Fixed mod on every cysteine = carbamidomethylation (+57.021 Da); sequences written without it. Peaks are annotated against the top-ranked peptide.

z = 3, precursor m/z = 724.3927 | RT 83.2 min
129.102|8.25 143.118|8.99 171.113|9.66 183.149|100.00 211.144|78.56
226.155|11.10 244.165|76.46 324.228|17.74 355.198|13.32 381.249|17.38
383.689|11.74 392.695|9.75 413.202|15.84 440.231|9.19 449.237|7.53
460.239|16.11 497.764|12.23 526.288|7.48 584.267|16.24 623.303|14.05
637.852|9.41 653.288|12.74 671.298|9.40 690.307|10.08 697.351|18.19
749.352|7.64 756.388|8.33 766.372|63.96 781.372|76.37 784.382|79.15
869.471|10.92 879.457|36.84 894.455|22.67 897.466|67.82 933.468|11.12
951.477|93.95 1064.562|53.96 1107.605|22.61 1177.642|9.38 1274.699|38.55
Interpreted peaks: 244.17 [y(2) +PK], 460.24 [y(4) +SE], 623.30 [y(5) +Y], 781.37 [y(7) +GT], 894.46 [y(8) +L], 951.48 [y(9) +G], 1064.56 [y(10) +I], 1177.64 [y(11) +I], 1274.70 [y(12) +P], 637.85 [y(12)^2], 211.14 [b(2) +IP], 324.23 [b(3) +L], 526.29 [b(5) +SD], 697.35 [b(7) +GN], 784.38 [b(8) +S], 897.47 [b(9) +I], 1107.61 [b(11) +PI], 129.10 [y(1)-H2O], 226.16 [y(2)-H2O], 355.20 [y(3)-H2O], 933.47 [y(9)-H2O], 766.37 [b(8)-H2O], 879.46 [b(9)-H2O], 183.15 [a(2)], 756.39 [a(8)], 869.47 [a(9)], 143.12 [internal IG-CO], 171.11 [internal IG], 381.25 [internal PIIG], 413.20 [internal PLSD], 584.27 [internal PLSDGN]
Candidates, best first:
  IPLSDGNSIPIIGLGTYSEPK (95%)
Modifications: none; Chemical formula: C98H159N23O32; Calculated mass: 2170.1522 Da; Precursor mass error: +1.9 ppm; Bond coverage: 14 of 20; Protein's organism: Homo sapiens; Neutral mass: 2170.156 Da; Residues the ladder does not order: I1-P2, S4-D5, G6-N7, G15-T16, S18-E19, P20-K21

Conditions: Biological source: Homo sapiens. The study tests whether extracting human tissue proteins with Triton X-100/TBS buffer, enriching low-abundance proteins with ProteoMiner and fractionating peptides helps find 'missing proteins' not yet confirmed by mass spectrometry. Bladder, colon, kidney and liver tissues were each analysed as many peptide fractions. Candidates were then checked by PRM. Conditions of this sample: material: liver tissue; method: LC-MS/MS, Q Exactive HF. The sample was digested using trypsin. The method of fragmentation was HCD.